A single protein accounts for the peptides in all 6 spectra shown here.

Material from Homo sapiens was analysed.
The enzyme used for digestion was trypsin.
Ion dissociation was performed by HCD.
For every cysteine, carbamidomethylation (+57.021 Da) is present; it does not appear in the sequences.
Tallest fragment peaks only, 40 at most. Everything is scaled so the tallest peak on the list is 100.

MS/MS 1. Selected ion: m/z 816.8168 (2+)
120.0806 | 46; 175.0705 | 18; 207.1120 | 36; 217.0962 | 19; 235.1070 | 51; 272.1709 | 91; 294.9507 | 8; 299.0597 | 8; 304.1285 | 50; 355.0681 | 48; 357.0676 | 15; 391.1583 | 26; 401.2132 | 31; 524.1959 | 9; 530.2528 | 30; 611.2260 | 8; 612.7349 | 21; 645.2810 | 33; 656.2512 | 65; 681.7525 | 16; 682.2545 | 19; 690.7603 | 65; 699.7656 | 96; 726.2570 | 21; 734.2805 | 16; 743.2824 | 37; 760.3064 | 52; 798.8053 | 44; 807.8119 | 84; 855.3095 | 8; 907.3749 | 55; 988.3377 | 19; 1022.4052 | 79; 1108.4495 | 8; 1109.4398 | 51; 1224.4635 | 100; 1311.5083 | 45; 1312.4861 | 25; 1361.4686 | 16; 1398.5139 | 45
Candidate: FSSSDSDFDDEEPR (confident, 99%)
Labelled peaks: immonium F (120.08) | internal-SS (175.07) | a2 (207.11) | b2-H2O (217.10) | b2 (235.11) | y2 (272.17) | b3-H2O (304.13) | b4-H2O (391.16) | y3 (401.21) | b5 (524.20) | y4 (530.25) | b6 (611.23) | y10++ (612.73) | y5 (645.28) | y11++ (656.25) | y12-H2O++ (690.76) | y12++ (699.77) | b7 (726.26) | y13-H2O++ (734.28) | y13++ (743.28) | y6 (760.31) | p-H2O++ (807.81) | b8-H2O (855.31) | y7 (907.37) | b9 (988.34) | y8 (1022.41) | y9 (1109.44) | y10 (1224.46) | y11 (1311.51) | b12 (1361.47) | y12 (1398.51)

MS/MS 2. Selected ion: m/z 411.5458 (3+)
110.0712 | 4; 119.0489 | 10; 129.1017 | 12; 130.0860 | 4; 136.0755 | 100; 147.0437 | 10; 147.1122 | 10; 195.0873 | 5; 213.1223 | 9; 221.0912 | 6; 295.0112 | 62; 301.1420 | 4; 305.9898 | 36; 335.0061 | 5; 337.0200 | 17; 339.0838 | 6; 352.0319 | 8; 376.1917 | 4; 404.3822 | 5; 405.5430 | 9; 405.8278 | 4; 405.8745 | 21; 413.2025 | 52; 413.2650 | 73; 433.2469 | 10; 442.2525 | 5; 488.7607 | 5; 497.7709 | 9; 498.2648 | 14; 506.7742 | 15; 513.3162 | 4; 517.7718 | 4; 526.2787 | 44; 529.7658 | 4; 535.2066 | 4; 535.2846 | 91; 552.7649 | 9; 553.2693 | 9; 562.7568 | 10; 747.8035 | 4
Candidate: YGEEQLKTHK (confident, 99%)
Labelled peaks: immonium H (110.07) | y1-H2O (129.10) | y1-NH3 (130.09) | immonium Y (136.08) | y1 (147.11) | b2 (221.09) | p-H2O+++ (405.54) | p-NH3+++ (405.87) | y7-H2O++ (433.25) | y7++ (442.25) | y8-H2O++ (497.77) | y8-NH3++ (498.26) | y8++ (506.77) | y4 (513.32) | y9-H2O++ (526.28) | y9++ (535.28)

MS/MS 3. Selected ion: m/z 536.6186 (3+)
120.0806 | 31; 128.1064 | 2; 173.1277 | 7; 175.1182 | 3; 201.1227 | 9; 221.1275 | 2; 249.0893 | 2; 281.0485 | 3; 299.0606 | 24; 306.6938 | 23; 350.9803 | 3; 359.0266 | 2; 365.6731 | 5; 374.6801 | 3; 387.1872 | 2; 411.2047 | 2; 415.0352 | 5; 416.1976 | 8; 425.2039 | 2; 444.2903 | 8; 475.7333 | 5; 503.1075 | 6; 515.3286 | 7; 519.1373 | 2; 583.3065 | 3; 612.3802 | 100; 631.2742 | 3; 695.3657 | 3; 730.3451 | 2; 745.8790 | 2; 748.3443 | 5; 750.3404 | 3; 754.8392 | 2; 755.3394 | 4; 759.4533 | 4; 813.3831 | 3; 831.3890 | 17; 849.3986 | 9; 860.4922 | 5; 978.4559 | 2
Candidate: VTGELTM[Oxidation]TFPAGIVR (confident, 99%)
Labelled peaks: immonium F (120.08) | a2 (173.13) | y1 (175.12) | b2 (201.12) | internal-TM[Oxidation] (249.09) | y6++ (306.69) | b4 (387.19) | y4 (444.29) | y5 (515.33) | b6-H2O (583.31) | y6 (612.38) | y13-H2O++ (695.37) | b7-H2O (730.35) | y14-H2O++ (745.88) | b7 (748.34) | y7 (759.45) | b8-H2O (831.39) | b8 (849.40) | y8 (860.49) | b9-H2O (978.46)

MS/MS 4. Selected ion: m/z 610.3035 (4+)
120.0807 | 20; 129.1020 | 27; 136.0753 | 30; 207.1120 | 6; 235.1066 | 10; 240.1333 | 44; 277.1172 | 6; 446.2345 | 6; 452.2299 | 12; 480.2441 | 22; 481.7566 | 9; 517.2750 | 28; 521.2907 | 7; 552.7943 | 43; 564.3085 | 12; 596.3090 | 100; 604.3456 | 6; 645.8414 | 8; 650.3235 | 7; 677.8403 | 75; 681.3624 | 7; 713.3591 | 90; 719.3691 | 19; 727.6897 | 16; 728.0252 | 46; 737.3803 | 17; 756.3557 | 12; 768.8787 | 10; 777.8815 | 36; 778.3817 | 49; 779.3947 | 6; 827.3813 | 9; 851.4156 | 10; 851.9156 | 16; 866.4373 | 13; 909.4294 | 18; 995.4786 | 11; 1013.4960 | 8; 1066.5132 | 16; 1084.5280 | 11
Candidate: EKPGPLDFEAYSAAALQEAM[Oxidation]KR (confident, 99%)
Labelled peaks: immonium F (120.08) | immonium Y (136.08) | internal-AY-CO (207.11) | internal-AY (235.11) | b2-H2O (240.13) | internal-FE (277.12) | y7++ (446.23) | y12+++ (452.23) | internal-PGPLD (480.24) | y8++ (481.76) | y9++ (517.28) | y4 (521.29) | y10++ (552.79) | y11-CH4SO++ (564.31) | y11++ (596.31) | b6-H2O (604.35) | y12-CH4SO++ (645.84) | y5 (650.32) | y12++ (677.84) | y13-CH4SO++ (681.36) | y13++ (713.36) | b7-H2O (719.37) | y20+++ (727.69) | b7 (737.38) | y14-H2O++ (768.88) | y14++ (777.88) | y6 (778.38) | y15++ (851.42) | y15++ M+1 (851.92) | b8-H2O (866.44) | b9-H2O (995.48) | b9 (1013.50) | b10-H2O (1066.51) | b10 (1084.53)

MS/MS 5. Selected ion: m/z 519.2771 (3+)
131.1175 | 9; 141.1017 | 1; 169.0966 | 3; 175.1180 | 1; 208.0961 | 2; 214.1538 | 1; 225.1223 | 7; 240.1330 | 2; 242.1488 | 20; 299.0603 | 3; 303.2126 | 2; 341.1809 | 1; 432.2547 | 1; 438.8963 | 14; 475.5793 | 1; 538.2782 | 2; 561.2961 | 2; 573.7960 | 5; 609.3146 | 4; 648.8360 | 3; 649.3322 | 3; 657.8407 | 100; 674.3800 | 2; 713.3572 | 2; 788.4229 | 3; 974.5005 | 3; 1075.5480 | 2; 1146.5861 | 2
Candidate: LQPAATWNLEEKR (confident, 99%)
Labelled peaks: internal-PA-CO (141.10) | internal-PA (169.10) | y1 (175.12) | a2 (214.15) | b2-NH3 (225.12) | internal-PAA (240.13) | b2 (242.15) | y2 (303.21) | internal-PAAT (341.18) | y3 (432.25) | y11+++ (438.90) | y8++ (538.28) | y4 (561.30) | y9++ (573.80) | y10++ (609.31) | y11-H2O++ (648.84) | y11-NH3++ (649.33) | y11++ (657.84) | y5 (674.38) | y12-NH3++ (713.36) | y6 (788.42) | y7 (974.50) | y8 (1075.55) | y9 (1146.59)

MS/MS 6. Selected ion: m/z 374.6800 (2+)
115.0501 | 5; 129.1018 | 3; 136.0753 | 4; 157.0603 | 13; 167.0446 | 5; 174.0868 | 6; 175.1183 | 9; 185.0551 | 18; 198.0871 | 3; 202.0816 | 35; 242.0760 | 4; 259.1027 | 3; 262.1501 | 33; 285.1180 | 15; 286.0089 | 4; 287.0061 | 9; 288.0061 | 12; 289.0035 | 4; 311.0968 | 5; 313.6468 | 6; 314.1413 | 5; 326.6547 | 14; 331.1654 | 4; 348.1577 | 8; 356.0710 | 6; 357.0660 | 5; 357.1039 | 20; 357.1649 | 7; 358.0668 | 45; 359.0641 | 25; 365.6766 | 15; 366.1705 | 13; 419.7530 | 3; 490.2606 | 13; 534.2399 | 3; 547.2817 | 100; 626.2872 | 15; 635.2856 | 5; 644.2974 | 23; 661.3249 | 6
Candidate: SNGDLSR (confident, 98%)
Labelled peaks: a2 (174.09) | y1 (175.12) | b2-NH3 (185.06) | b2 (202.08) | b3-NH3 (242.08) | b3 (259.10) | y2 (262.15) | y6++ (331.17) | b4-NH3 (357.10) | p-H2O++ (365.68) | p-NH3++ (366.17) | y4 (490.26) | y5 (547.28) | y6-NH3 (644.30) | y6 (661.32)

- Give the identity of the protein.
  F-BAR domain only protein 1 (FCHO1, O14526).

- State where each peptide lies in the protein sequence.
  YGEEQLKTHK (102-111), EKPGPLDFEAYSAAALQEAMKR (261-282), FSSSDSDFDDEEPR (342-355), SNGDLSR (576-582), VTGELTMTFPAGIVR (651-665), LQPAATWNLEEKR (803-815).

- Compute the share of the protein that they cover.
  They cover 9% of the protein, 81 of its 889 residues.